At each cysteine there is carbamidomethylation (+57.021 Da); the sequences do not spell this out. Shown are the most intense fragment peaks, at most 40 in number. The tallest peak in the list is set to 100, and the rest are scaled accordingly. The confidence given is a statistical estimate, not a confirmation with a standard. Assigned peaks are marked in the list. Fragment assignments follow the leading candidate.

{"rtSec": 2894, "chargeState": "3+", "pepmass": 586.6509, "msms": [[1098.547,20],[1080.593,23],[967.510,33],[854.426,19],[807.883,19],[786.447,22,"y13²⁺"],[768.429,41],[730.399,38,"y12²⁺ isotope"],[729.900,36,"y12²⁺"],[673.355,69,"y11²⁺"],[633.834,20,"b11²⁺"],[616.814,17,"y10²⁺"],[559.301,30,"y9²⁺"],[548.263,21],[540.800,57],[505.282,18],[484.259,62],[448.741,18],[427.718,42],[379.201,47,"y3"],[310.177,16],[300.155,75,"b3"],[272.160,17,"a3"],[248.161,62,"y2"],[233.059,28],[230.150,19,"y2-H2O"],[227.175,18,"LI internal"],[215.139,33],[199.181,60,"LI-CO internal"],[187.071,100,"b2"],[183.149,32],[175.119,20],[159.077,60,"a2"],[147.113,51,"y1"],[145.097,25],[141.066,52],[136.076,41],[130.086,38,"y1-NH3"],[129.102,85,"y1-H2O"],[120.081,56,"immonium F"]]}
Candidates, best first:
1) GELILDRHNFAIMTK (very high, 99%)
Elemental formula: C78H128N22O22S
Monoisotopic mass: 1756.9294 Da
Matched intensity: 60%
Measured neutral mass: 1756.931 Da

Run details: Material from Homo sapiens was analysed. The spectra were recorded with HCD fragmentation.